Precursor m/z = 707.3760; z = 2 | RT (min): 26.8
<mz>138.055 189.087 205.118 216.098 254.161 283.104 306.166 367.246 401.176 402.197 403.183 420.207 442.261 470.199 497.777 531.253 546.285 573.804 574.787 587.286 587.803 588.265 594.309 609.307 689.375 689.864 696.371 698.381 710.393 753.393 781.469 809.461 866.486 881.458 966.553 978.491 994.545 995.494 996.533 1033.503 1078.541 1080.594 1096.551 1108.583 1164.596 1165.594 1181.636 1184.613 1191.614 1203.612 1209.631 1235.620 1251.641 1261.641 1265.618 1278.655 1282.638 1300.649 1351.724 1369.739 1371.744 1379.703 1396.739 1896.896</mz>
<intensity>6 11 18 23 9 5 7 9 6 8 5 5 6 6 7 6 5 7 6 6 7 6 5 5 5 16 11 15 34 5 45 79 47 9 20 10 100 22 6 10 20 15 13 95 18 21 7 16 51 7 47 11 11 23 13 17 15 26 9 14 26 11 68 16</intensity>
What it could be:
1. IPRQTNVGQNTSV [99%]
Modifications: none
Formula: C58H100N20O21
Precursor error: +0.2 ppm
Share of listed intensity explained: 61%
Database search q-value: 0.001
From protein: Mastermind-like protein 1 (MAML1, Q92585)
Organism: Homo sapiens
Observed mass: 1412.737 Da
Residues whose order the peaks leave open: Q4-N6, S12-V13
Matched peaks: y2 = 205.12 | y3 = 306.17 | y4 = 420.21 | y11 = 1203.61 | y12 = 1300.65 | b3 = 367.25 | b6 = 710.39 | b7 = 809.46 | b8 = 866.49 | b9 = 994.55 | b9²⁺ = 497.78 | b10 = 1108.58 | b11 = 1209.63 | y4-H2O = 402.20 | y4-NH3 = 403.18 | y6-H2O = 587.29 | y6-NH3 = 588.27 | y12-H2O = 1282.64 | b10-NH3²⁺ = 546.29 | b11-H2O = 1191.61 | b12-H2O = 1278.66 | a7 = 781.47 | a9 = 966.55 | a10 = 1080.59 | a11 = 1181.64 | int TS = 189.09 | int TN = 216.10 | int PR = 254.16 | int GQNT = 401.18

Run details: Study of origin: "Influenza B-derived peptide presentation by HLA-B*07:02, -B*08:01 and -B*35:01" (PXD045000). Organism of origin: Homo sapiens. The sample: strain: C1R.B*07:02; material: B-lymphoblastoid cells; genotype: transfected with HLA-B*07:02; treatment: uninfected; extract: HLA class I peptides immunopurified with W6/32 antibody; fraction: pool 7. The analysis was done without digesting the sample with a protease. Which instrument? Q Exactive.